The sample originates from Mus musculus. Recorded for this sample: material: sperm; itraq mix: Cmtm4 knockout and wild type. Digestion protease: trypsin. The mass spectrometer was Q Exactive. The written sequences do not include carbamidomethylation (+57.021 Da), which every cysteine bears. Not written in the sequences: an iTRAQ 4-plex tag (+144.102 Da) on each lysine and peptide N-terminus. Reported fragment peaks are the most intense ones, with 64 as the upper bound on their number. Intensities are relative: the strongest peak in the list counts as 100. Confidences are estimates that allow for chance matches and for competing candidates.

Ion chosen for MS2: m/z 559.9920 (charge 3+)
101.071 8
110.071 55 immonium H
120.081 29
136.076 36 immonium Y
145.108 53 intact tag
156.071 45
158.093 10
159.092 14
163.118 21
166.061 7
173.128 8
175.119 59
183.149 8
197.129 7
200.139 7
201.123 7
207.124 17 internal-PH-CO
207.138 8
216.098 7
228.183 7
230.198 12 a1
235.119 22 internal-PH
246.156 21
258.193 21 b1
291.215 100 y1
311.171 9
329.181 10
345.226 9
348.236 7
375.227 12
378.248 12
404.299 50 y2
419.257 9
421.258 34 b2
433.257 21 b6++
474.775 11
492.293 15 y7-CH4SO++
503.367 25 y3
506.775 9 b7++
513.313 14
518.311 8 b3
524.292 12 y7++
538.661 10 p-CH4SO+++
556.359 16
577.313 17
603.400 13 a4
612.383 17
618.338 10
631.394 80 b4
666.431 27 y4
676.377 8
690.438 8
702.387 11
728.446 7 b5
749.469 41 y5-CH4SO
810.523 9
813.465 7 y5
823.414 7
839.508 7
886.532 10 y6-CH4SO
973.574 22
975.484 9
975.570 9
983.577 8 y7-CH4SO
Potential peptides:
#1 IYPLPHM[Oxidation]YVIK (prob. 0.99)
Monoisotopic mass: 1676.9568 Da | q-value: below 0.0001 | Taxon: Mus musculus | Order taken from the database: none